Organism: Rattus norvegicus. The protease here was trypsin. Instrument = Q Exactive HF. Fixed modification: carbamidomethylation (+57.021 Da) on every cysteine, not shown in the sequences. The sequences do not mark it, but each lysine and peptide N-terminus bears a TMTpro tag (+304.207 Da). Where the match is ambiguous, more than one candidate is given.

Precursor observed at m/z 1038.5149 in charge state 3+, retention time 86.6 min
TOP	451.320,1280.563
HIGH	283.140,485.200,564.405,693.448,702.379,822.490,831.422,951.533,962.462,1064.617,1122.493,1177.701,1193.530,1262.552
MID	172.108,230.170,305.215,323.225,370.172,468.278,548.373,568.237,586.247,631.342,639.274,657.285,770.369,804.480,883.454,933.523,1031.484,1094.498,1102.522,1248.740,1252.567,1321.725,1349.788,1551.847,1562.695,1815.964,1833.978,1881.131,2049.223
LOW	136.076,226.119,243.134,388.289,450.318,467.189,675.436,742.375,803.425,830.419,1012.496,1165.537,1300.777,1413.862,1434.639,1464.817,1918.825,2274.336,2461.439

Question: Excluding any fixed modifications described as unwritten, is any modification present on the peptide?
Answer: Nope.

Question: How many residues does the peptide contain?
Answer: Number of residues: 22.

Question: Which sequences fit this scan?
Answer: YYAEMCASPGQSDTALLEEELK [high, 99%]

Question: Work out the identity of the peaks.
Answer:
mz,ion
136.076,immonium Y
243.134,int. LE
283.140,int. PGQ
305.215,whole tag
370.172,int. SPGQ
451.320,y(1)
468.278,b(1)
485.200,int. PGQSD
564.405,y(2)
586.247,int. PGQSDT
631.342,b(2)
675.436,y(3)-H2O
693.448,y(3)
702.379,b(3)
803.425,a(4)
804.480,y(4)-H2O
822.490,y(4)
831.422,b(4)
933.523,y(5)-H2O
951.533,y(5)
962.462,b(5)
1064.617,y(6)
1094.498,a(6)
1122.493,b(6)
1165.537,a(7)
1177.701,y(7)
1193.530,b(7)
1248.740,y(8)
1252.567,a(8)
1262.552,b(8)-H2O
1280.563,b(8)
1349.788,y(9)
1434.639,b(10)
1464.817,y(10)
1551.847,y(11)
1562.695,b(11)
1815.964,y(14)-H2O
1833.978,y(14)
1918.825,b(15)-H2O